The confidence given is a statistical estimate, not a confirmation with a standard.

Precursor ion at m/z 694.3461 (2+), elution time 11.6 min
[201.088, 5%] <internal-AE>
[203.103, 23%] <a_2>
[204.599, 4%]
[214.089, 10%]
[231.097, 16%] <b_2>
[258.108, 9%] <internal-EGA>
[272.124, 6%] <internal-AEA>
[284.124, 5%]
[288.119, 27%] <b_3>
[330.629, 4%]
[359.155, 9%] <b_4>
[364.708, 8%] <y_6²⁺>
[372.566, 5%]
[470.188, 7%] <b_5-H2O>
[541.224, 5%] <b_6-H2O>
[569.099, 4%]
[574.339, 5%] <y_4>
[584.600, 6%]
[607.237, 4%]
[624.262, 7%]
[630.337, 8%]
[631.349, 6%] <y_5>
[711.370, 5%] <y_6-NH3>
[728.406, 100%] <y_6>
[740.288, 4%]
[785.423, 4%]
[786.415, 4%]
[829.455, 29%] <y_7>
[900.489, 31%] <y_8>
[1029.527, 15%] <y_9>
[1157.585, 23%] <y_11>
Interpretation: TEGAEATPGAQK[Lactyl]R
ID confidence: 0.85
Matched intensity: 82%
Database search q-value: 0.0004
Source protein: Gamma-interferon-inducible protein 16 (IFI16, Q16666)
Location: 117-129
Species: Homo sapiens
Precursor neutral mass: 1386.678 Da

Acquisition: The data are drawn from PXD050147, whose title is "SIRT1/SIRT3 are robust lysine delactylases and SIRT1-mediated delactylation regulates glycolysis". Origin (species): Homo sapiens. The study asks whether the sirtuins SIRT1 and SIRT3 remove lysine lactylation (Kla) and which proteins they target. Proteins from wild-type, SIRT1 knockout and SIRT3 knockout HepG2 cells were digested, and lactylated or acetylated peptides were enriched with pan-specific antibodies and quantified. Experimental condition: strain: HepG2; material: cells; health: hepatoblastoma; genotype: SIRT1 knockout; extract: lysine lactylation peptide enrichment (pan anti-Kla). The proteins were cleaved with trypsin. Run on Q Exactive HF, fragmented with HCD.